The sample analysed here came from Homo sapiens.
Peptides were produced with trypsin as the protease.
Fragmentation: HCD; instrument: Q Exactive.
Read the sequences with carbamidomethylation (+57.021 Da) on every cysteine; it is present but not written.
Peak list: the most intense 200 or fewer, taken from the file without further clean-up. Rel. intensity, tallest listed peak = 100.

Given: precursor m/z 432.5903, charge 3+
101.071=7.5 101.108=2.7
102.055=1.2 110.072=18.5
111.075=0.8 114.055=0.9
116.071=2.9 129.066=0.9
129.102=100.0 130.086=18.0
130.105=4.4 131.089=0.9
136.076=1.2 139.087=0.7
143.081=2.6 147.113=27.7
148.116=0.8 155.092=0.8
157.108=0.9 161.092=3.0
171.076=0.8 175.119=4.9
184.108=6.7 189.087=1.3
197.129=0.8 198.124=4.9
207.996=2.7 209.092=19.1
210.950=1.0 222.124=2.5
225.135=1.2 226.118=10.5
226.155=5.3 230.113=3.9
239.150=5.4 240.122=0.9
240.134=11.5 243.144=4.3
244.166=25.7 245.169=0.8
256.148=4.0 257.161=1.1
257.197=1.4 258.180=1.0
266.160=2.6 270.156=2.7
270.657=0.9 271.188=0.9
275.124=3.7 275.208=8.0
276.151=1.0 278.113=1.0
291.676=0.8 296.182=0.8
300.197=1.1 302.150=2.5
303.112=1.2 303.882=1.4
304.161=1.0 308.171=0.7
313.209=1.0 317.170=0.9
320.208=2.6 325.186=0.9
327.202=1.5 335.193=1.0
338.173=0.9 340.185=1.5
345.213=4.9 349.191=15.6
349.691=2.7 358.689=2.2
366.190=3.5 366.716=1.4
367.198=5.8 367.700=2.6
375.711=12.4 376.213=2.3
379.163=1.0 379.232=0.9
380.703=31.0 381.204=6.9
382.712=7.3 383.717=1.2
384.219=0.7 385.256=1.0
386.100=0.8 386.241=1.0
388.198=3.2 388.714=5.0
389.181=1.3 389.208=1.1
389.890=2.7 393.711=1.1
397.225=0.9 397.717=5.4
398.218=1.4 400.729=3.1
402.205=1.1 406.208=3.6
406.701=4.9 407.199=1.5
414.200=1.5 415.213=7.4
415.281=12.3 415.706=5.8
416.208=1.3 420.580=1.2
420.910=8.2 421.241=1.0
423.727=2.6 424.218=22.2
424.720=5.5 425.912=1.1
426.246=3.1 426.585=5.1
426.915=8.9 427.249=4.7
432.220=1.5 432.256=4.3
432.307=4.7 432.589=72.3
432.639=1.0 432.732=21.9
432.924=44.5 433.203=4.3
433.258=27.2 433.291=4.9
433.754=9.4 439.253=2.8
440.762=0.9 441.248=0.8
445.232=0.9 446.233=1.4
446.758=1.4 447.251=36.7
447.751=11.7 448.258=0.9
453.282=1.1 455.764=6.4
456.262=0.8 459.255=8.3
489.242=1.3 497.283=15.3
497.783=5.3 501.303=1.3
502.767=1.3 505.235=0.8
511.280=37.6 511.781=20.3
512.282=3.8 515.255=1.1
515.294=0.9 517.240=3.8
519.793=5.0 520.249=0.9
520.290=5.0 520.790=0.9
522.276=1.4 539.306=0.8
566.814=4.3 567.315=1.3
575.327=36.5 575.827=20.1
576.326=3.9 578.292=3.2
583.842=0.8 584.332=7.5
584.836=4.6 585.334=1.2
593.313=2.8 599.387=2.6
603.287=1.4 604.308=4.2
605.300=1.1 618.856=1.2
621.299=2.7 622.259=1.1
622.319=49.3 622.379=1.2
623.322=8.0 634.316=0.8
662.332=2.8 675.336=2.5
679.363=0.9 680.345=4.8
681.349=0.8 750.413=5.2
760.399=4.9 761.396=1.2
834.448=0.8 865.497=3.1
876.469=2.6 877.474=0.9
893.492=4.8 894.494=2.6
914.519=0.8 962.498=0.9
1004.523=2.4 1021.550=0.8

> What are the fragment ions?
immonium Q 101.071, immonium K 101.108, immonium E 102.055, y1-H2O 129.102, y1-NH3 130.086, y1-H2O 13C 130.105, y1-NH3 13C 131.089, y1 147.113, y1 13C 148.116, b2(2+) 157.108, y2-H2O 257.197, y2-NH3 258.180, b4(2+) 270.156, b4(2+) 13C 270.657, y2 275.208, b2-NH3 296.182, y5(2+) 300.197, b2 313.209, int PVQ 325.186, b6-H2O(2+) 340.185, b6(2+) 349.191, b6(2+) 13C 349.691, y7(2+) 379.232, y3-H2O 385.256, y3-NH3 386.241, b7-H2O(2+) 388.714, b7-NH3(2+) 389.208, b7(2+) 397.717, b7(2+) 13C 398.218, precursor-H2O(3+) 426.585, precursor-NH3(3+) 426.915, precursor-NH3(3+) 13C 427.249, precursor(3+) 432.589, precursor(3+) 13C 432.924, precursor(3+) 13C2 433.258, b8(2+) 447.251, b8(2+) 13C 447.751, int PVQK 453.282, b9-NH3(2+) 502.767, b9(2+) 511.280, b9(2+) 13C 511.781, b9(2+) 13C2 512.282, b4-NH3 522.276, b4 539.306, b10-NH3(2+) 566.814, b10-NH3(2+) 13C 567.315, b10(2+) 575.327, b10(2+) 13C 575.827, b10(2+) 13C2 576.326, b5-NH3 593.313, y5 599.387, b6-H2O 679.363, b6-NH3 680.345, b6-NH3 13C 681.349, a8 865.497, b8-NH3 876.469, b8-NH3 13C 877.474, b8 893.492, b8 13C 894.494, b9-NH3 1004.523, b9 1021.550

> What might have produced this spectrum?
RRPEASPVQKK
Conf.: 99%
Apparently also in the isolation window: NKYNTPK [z=2] - b2 243.144, y2 244.166, y3 345.213, b3 406.208, y4 459.255, b4 520.249, b5 621.299, y5 622.319, y6 750.413